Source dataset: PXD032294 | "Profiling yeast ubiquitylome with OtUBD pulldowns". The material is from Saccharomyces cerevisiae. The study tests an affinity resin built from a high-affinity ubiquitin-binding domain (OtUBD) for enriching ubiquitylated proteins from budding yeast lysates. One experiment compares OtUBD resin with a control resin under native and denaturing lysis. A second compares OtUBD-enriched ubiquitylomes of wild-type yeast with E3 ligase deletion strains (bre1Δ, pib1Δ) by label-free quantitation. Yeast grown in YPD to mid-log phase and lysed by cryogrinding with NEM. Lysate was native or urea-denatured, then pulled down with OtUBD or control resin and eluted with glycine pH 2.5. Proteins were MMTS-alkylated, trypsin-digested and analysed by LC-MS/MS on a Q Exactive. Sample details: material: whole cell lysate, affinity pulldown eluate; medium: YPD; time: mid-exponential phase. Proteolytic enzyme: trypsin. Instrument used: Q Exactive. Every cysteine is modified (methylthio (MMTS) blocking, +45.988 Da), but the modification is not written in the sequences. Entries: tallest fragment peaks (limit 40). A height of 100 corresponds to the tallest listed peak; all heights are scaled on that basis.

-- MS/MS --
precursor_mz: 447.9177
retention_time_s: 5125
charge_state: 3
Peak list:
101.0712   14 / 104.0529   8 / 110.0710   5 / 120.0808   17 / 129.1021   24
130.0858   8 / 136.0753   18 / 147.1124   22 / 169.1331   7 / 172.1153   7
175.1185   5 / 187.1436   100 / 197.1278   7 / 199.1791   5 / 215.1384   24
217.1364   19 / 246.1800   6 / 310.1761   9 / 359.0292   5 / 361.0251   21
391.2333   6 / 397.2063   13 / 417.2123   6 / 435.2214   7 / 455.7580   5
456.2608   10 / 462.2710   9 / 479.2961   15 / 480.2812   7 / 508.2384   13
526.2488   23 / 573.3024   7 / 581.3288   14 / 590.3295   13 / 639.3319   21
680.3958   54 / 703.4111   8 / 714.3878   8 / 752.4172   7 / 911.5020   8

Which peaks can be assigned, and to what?
m/z 147.1124: y1 +K
m/z 310.1761: y2 +Y
m/z 397.2063: y3 +S
m/z 526.2488: y4 +E
m/z 639.3319: y5 +L
m/z 752.4172: y6 +L
m/z 391.2333: b3 +KVY
m/z 462.2710: b4 +A
m/z 590.3295: b5 +Q
m/z 703.4111: b6 +L
m/z 129.1021: y1-18
m/z 130.0858: y1-17
m/z 508.2384: y4-18
m/z 573.3024: b5-17
m/z 101.0712: immonium Q
m/z 136.0753: immonium Y

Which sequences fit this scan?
{"KVYAQLLESYK": "99%"}

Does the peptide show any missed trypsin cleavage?
Cleavage was missed after K1, for a total of 1.

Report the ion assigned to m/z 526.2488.
The signal at m/z 526.2488 corresponds to y4, namely the last 4 residues (ESYK), charge 1+.